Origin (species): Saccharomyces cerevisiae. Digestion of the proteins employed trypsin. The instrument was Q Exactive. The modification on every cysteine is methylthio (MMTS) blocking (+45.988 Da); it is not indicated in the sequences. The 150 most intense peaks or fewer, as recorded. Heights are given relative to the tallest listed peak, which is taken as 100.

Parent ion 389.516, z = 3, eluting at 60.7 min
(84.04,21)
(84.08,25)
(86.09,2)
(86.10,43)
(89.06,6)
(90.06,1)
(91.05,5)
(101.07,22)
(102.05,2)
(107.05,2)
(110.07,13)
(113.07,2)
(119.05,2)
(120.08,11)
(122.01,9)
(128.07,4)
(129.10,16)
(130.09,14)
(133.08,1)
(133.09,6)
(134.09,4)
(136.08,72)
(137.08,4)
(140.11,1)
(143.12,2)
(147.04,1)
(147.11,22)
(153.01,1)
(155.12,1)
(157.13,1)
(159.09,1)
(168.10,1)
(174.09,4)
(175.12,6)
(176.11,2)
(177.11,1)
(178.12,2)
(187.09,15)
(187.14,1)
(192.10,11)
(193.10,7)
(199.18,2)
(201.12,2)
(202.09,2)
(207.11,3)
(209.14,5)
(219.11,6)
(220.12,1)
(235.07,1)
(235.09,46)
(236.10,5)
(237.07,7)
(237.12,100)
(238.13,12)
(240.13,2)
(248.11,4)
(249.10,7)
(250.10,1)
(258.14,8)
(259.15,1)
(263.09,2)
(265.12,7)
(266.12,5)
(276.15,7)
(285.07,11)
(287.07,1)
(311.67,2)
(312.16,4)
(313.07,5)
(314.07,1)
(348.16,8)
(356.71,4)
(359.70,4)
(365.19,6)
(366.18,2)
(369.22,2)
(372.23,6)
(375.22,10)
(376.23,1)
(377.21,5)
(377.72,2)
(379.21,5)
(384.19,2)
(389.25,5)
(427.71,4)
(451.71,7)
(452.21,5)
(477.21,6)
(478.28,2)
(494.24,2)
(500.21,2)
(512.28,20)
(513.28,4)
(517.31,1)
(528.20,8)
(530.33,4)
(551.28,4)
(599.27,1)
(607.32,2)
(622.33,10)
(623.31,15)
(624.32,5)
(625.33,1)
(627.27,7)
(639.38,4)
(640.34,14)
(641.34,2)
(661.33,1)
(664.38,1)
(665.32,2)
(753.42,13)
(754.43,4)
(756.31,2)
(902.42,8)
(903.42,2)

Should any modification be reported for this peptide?
Modifications to report: none.

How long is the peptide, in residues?
It has 9 residues.

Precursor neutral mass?
From (m/z − 1.00728) × 3 we get 1165.526 Da.

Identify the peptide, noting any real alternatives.
TYCLQHVEK - 0.99

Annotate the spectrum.
84.04 [immonium E-H2O], 84.08 [immonium K-NH3], 86.10 [immonium L/I], 101.07 [immonium Q], 102.05 [immonium E], 110.07 [immonium H], 129.10 [y1-H2O], 130.09 [y1-NH3], 136.08 [immonium Y], 137.08 [immonium Y+i], 147.11 [y1], 235.09 [int CL-CO], 236.10 [int CL-CO+i], 237.12 [a2], 238.13 [a2+i], 258.14 [y2-H2O], 263.09 [int CL], 265.12 [b2], 266.12 [int QH], 276.15 [y2], 285.07 [int YC-CO], 311.67 [y5-H2O^2], 312.16 [y5-NH3^2], 313.07 [int YC], 314.07 [int YC+i], 348.16 [int HVE-H2O], 365.19 [int QHV], 366.18 [int HVE], 375.22 [y3], 376.23 [y3+i], 377.21 [y6^2], 377.72 [y6^2+i], 379.21 [int LQH], 451.71 [y7^2], 452.21 [y7^2+i], 478.28 [int LQHV], 494.24 [int QHVE], 512.28 [y4], 513.28 [y4+i], 528.20 [int CLQH], 622.33 [y5-H2O], 623.31 [y5-NH3], 624.32 [y5-NH3+i], 640.34 [y5], 641.34 [y5+i], 753.42 [y6], 754.43 [y6+i], 902.42 [y7], 903.42 [y7+i]

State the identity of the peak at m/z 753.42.
The peak at m/z 753.42 is assigned to y6, which represents the last 6 residues (LQHVEK), charge 1+.

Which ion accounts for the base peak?
m/z 237.12, ion a2, the first 2 residues (TY), charge 1+, minus CO.

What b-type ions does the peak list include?
b2.